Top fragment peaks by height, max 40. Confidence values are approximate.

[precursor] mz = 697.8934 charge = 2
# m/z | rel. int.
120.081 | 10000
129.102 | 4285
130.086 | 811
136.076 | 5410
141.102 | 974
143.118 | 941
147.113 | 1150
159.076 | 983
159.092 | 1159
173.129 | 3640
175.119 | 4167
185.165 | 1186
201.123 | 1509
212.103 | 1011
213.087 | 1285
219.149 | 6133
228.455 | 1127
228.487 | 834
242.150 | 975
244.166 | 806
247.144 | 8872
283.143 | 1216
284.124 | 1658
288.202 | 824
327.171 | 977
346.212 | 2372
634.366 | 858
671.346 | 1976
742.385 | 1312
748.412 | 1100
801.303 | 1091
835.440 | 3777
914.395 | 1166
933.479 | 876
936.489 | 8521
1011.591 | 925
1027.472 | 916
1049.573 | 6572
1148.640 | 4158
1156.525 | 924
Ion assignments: 175.119 is y1 +R; 288.202 is y2 +I; 634.366 is y5 +FQA; 748.412 is y6 +N; 835.440 is y7 +S; 936.489 is y8 +T; 1049.573 is y9 +L; 1148.640 is y10 +V; 247.144 is b2 +VF; 346.212 is b3 +V; 219.149 is a2; 120.081 is imm(F)
Likeliest peptide: VFVLTSNFQAIR
ID confidence: confident, 99%
Modifications: none
Chemical formula: C65H103N17O17
Theoretical neutral mass: 1393.7718 Da
Precursor error: +0.3 ppm
Explained intensity: 58%
Bonds covered: 8 of 11
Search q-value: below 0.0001
Taxon: Homo sapiens

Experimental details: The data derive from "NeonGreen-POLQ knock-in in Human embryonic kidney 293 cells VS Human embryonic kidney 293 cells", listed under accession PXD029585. This sample is of Homo sapiens origin. Pull-down of endogenously NeonGreen-tagged DNA polymerase theta (Polθ) from nuclear extracts of HEK-293T knock-in cells to identify its binding partners, compared with the same beads incubated in extracts of untagged parental HEK cells. The study addresses how Polθ repairs DNA double-strand breaks in mitosis and interacts with homologous recombination proteins; three independent experiments were analysed. Conditions of this sample: strain: HEK-293T; material: nuclear extract; extract: mNeonGreen-Trap immunoprecipitation. Enzyme: trypsin. The mass spectrometer used was Orbitrap Exploris 480, with HCD as the fragmentation method.